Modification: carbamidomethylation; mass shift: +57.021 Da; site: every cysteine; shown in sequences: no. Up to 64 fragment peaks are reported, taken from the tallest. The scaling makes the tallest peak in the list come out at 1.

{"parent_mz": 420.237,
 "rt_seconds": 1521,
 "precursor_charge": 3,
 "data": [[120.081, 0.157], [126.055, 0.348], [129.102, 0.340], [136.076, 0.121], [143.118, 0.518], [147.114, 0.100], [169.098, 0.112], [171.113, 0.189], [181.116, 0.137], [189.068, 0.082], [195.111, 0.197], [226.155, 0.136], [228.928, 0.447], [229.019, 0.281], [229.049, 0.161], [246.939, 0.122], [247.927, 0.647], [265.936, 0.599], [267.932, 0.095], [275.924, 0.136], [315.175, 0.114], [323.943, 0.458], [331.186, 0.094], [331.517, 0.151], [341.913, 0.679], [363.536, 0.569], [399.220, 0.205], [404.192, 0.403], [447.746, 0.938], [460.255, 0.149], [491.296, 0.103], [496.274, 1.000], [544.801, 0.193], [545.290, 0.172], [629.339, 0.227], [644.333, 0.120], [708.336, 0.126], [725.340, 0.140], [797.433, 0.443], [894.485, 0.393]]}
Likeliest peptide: VAPPPPAPKPCK, confident, 99%
Molecular formula: C58H95N15O14S
Theoretical neutral mass: 1257.6904 Da
Matched intensity: 55%
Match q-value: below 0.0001
From protein: Arf-GAP with GTPase, ANK repeat and PH domain-containing protein 2 (AGAP2, Q99490)
Residues: 180-191
Taxon: Homo sapiens
Precursor neutral mass: 1257.689 Da
Fragment matches:
  129.102 y1-H2O
  143.118 a2
  147.114 y1
  169.098 int AP
  171.113 b2
  195.111 int PP
  226.155 int PK
  315.175 y5 2+
  331.186 y9 3+
  363.536 y10 3+
  399.220 y7 2+
  404.192 y3
  447.746 y8 2+
  460.255 int PPPPA
  491.296 int PPAPK
  496.274 y9 2+
  544.801 y10 2+
  629.339 y5
  797.433 y7
  894.485 y8

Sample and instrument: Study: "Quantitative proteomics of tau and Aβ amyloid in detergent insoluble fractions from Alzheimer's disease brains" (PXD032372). Sample from Homo sapiens. Sample conditions: material: frontal cortex; clinical group: Alzheimer's disease. Proteolytic enzyme: trypsin. Peptides were fragmented with HCD and the spectra were recorded on Orbitrap Eclipse.